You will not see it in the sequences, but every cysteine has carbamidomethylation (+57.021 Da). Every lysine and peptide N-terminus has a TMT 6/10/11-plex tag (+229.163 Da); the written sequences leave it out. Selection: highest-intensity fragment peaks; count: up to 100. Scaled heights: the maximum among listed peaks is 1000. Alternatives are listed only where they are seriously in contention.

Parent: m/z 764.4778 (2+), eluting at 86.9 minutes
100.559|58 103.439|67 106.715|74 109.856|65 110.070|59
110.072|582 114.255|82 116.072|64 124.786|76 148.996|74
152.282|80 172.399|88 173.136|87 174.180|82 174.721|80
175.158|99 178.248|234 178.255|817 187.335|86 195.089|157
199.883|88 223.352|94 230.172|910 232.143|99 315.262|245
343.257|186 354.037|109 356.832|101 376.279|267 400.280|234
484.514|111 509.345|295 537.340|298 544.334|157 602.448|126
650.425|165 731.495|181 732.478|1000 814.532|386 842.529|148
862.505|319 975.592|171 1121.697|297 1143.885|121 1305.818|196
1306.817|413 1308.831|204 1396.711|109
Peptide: IGHLM[Oxidation]EILK
Conf.: secure
PTMs: oxidation on M5; Monoisotopic mass: 1526.9260 Da; Precursor error: +9.8 ppm; Intensity explained: 56%; Bonds covered: 7 of 8; From protein: ABC transporter ATP-binding protein (Dhaf_2604, B8FVC2)
Peak identities: imm(H) (110.07) | cleaved tag (230.17) | a1+ (315.26) | b1+ (343.26) | y1+ (376.28) | b2+ (400.28) | a3+ (509.35) | b3+ (537.34) | y3+ (602.45) | b4+ (650.43) | y4+ (731.50) | prec-CH4SO++ (732.48) | y5-CH4SO+ (814.53) | b6-CH4SO+ (862.51) | b7-CH4SO+ (975.59) | y8-CH4SO+ (1121.70)

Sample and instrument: The sample analysed here came from Desulfitobacterium hafniense DCB-2. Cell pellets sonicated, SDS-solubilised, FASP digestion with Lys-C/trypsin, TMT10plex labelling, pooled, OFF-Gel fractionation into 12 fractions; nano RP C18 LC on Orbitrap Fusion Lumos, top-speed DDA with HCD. Experimental condition: strain: DCB-2; material: cells; extract: OFF-Gel peptide fraction; fraction: 09. Proteolysis was carried out with trypsin. Fragmentation by HCD; spectra measured on Orbitrap Fusion Lumos.